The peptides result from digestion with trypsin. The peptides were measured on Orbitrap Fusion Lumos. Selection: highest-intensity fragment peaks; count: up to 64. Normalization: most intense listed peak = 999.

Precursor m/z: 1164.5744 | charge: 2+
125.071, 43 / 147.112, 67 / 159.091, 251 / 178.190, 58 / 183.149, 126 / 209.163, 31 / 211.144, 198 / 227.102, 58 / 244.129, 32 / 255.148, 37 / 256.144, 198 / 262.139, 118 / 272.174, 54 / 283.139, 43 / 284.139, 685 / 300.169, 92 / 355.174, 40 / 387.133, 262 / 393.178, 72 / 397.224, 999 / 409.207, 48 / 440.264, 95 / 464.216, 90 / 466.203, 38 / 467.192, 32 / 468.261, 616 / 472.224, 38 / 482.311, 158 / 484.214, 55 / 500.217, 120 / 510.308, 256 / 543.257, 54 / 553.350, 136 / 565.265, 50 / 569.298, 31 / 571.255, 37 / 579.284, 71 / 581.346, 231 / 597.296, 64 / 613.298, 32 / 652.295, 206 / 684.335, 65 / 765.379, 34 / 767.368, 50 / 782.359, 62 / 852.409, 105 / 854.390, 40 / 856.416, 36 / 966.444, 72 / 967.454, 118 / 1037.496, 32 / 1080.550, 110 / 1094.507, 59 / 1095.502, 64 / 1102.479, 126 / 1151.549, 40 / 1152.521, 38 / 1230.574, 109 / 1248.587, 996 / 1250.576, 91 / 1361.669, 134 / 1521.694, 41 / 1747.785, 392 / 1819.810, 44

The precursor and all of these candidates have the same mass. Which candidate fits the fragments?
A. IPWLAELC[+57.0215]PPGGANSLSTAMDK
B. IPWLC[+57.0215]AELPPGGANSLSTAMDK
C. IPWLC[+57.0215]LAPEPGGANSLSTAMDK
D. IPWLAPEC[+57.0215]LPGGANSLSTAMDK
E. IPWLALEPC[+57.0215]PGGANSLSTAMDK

IPWLAPEC[+57.0215]LPGGANSLSTAMDK, listed as D.

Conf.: 99%
Ion assignments: 147.112 y1, 262.139 y2, 393.178 y3, 464.216 y4, 565.265 y5, 652.295 y6, 765.379 y7, 852.409 y8, 966.444 y9, 1037.496 y10, 1094.507 y11, 1151.549 y12, 1248.587 y13, 1361.669 y14, 1521.694 y15, 1747.785 y17, 211.144 b2, 397.224 b3, 510.308 b4, 581.346 b5, 967.454 b8, 1080.550 b9, 244.129 y2-H2O, 1230.574 y13-H2O, 183.149 a2, 482.311 a4, 553.350 a5, 227.102 int PE, 256.144 int PW-CO, 272.174 int WL-CO, 283.139 int PGGA, 284.139 int PW, 300.169 int WL, 387.133 int PEC[+57.0215], 468.261 int PWLA, 484.214 int PGGANS, 500.217 int PEC[+57.0215]L, 159.091 imm(W), 1095.502 y11 iso1